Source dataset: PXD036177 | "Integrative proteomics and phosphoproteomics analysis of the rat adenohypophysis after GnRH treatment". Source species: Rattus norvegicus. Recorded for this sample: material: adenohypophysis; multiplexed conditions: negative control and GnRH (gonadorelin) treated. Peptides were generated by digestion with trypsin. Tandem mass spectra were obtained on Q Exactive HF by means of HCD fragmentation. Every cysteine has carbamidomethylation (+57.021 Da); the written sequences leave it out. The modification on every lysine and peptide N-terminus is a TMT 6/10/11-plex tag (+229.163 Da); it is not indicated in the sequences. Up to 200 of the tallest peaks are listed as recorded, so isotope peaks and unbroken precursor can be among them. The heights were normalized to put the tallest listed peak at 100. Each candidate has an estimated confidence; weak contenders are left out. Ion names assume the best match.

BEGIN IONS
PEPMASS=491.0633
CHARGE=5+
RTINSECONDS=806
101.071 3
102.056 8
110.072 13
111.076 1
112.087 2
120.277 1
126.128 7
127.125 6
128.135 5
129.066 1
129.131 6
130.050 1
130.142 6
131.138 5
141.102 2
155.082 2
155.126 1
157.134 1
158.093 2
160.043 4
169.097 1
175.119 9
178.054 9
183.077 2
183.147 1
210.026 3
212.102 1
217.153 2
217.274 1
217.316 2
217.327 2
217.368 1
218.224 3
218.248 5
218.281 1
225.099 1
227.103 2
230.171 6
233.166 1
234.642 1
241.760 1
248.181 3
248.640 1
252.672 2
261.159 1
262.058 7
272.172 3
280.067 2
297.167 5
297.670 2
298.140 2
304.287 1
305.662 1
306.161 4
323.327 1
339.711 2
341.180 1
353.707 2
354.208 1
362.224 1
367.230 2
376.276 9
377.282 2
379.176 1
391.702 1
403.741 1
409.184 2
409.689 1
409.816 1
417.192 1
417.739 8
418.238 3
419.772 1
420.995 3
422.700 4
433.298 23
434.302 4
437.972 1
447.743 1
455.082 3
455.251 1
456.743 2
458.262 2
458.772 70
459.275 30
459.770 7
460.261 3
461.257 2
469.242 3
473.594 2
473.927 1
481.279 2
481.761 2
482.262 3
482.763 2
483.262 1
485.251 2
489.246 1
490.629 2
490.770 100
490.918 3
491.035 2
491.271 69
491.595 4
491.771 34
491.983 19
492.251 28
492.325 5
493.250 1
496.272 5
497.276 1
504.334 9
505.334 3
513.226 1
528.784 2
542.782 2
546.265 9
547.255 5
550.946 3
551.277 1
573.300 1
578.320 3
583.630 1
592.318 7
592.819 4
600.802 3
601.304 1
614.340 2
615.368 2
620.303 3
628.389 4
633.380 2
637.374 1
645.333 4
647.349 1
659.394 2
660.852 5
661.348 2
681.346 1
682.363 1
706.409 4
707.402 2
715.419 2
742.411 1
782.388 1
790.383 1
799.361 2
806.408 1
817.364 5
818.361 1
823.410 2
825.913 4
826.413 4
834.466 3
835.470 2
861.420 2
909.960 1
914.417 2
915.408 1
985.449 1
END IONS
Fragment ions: 101.071 [imm(Q)] | 102.056 [imm(E)] | 110.072 [imm(H)] | 111.076 [imm(H) iso1] | 126.128 [reporter] | 127.125 [reporter] | 128.135 [reporter] | 129.131 [reporter] | 130.142 [reporter] | 131.138 [reporter] | 217.153 [y2^2] | 230.171 [intact tag] | 248.640 [b2^2] | 252.672 [y3^2] | 297.167 [b3^2] | 297.670 [b3^2 iso1] | 298.140 [internal-AEP] | 353.707 [b4^2] | 354.208 [b4^2 iso1] | 367.230 [b1] | 376.276 [y1] | 377.282 [y1 iso1] | 417.739 [b5^2] | 418.238 [b5^2 iso1] | 433.298 [y2] | 434.302 [y2 iso1] | 496.272 [b2] | 497.276 [b2 iso1] | 504.334 [y3] | 505.334 [y3 iso1] | 550.946 [b13^3] | 551.277 [b13^3 iso1] | 615.368 [y4-H2O] | 633.380 [y4] | 682.363 [b10^2] | 706.409 [b4] | 825.913 [b13^2] | 826.413 [b13^2 iso1] | 834.466 [b5] | 835.470 [b5 iso1] | 909.960 [b15^2]
Rank 1: HEPLQPSAHHSAEPAEAGK
P(correct): 0.99
Modified residues: only the fixed ones | Chemical formula: C101[13C]8H169N29[15N]2O33 | Calculated monoisotopic mass: 2450.2708 Da | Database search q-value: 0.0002 | Protein's organism: Rattus norvegicus | Precursor neutral mass: 2450.280 Da | Order not fixed by the main ion series: P6-H10, S11-E13, P14-A15